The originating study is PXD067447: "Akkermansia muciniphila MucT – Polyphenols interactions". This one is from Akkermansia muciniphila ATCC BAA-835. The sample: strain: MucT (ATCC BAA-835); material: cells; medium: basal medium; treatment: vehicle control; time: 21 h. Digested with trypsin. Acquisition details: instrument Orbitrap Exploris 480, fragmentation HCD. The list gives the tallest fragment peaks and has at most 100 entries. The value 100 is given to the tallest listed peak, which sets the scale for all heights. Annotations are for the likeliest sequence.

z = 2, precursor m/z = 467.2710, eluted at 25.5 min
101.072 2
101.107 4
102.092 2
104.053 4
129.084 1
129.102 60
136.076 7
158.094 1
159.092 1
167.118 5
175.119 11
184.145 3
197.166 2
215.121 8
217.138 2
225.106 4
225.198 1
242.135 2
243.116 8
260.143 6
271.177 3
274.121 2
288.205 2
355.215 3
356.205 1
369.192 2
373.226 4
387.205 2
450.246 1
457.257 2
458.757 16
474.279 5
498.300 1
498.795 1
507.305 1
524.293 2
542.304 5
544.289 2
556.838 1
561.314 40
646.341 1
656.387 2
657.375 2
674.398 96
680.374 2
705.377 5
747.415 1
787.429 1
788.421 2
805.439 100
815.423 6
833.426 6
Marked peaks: a1 at 101.107 | imm M at 104.053 | y1-17 at 158.094 | imm W at 159.092 | y1 at 175.119 | b2-18 at 242.135 | b2-17 at 243.116 | b2 at 260.143 | y2-17 at 271.177 | int SW at 274.121 | y2 at 288.205 | b3-18 at 355.215 | b3-17 at 356.205 | int ISW-18 at 369.192 | b3 at 373.226 | int ISW at 387.205 | y3-17 at 457.257 | parent-17(2+) at 458.757 | y3 at 474.279 | y4-17 at 544.289 | y4 at 561.314 | b5 at 646.341 | y5-18 at 656.387 | y5-17 at 657.375 | y5 at 674.398 | y6-18 at 787.429 | y6-17 at 788.421 | y6 at 805.439
Best match: KMISWLR, 99%
Mods: none | Calculated mass: 932.5266 Da | Backbone bonds with an ion: 6 of 6 | Protein match: Phospholipid/glycerol acyltransferase (Amuc_0593, B2UPF3) | Position in protein: 152-158 | Species: Akkermansia muciniphila | Residues the ladder does not order: none